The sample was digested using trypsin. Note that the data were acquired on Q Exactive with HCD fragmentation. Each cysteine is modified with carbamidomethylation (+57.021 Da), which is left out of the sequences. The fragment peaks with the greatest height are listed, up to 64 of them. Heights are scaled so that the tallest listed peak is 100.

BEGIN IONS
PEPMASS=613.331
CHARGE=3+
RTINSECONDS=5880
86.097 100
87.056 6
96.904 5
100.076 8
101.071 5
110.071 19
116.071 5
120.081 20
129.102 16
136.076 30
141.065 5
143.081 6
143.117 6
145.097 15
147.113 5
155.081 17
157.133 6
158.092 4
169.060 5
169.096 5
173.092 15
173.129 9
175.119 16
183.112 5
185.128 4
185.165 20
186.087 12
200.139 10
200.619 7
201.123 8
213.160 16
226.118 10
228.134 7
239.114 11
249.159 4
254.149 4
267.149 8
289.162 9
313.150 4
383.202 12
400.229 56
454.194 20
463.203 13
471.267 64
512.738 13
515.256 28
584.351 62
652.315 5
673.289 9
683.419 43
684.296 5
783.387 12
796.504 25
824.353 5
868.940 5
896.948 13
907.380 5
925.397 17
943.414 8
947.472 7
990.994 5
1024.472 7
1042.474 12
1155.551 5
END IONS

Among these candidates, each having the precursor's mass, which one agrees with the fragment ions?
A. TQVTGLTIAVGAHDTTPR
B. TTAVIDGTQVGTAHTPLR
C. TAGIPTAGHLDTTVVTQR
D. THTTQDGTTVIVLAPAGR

Best fit: D
Matching the b and y ions to the spectrum gives 1 for A, 1 for B, 2 for C and 11 for D.

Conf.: very high, 99%
Annotation: immonium L/I at 86.097, y5 at 471.267, y6 at 584.351, y4 at 400.229, y7 at 683.419, y8 at 796.504, internal VI-CO at 185.165, immonium H at 110.071, b9-H2O at 925.397, y1 at 175.119, internal VI at 213.160, b9-H2O++ at 463.203, b10-H2O++ at 512.738, b10 at 1042.474, y4-NH3 at 383.202, b2 at 239.114, internal PAG at 226.118, internal TV-CO at 173.129, b9 at 943.414, internal TV at 201.123, b10-H2O at 1024.472, y4++ at 200.619, internal LA-CO at 157.133, b8-H2O at 824.353, internal AP at 169.096, b6 at 684.296, immonium Q at 101.071, internal TV-H2O at 183.112, y1-NH3 at 158.092, internal LA at 185.128